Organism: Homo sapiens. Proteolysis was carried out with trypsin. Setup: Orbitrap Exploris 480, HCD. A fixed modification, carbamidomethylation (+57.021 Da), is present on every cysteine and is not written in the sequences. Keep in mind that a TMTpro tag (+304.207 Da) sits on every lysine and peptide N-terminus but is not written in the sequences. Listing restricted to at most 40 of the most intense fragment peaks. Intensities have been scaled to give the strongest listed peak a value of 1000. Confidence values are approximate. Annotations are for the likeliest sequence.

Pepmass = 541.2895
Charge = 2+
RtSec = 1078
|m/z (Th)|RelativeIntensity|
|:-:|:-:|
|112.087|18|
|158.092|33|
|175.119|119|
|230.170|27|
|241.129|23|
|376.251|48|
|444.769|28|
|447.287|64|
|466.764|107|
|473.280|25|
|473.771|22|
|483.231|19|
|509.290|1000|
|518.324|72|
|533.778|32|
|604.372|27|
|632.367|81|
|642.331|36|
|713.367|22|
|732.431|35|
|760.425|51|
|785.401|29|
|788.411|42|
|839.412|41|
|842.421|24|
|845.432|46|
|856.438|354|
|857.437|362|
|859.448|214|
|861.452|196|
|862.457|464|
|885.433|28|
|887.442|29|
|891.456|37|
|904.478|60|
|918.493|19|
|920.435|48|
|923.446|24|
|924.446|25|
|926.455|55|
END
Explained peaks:
ion	m/z
y1 +R	175.119
b1 +A	376.251
b2 +A	447.287
b3 +A	518.324
b4 +N	632.367
b5 +Q	760.425
y1-NH3	158.092
y6-CH4SO	642.331
a4	604.372
a5	732.431
precursor-CH4SO²⁺	509.290
imm. R-NH3	112.087
Candidate: AAANQM(+15.99)R (probable, 90%)
Modified residues: oxidation on M6
Precursor mass error: -2.4 ppm
Intensity explained: 40%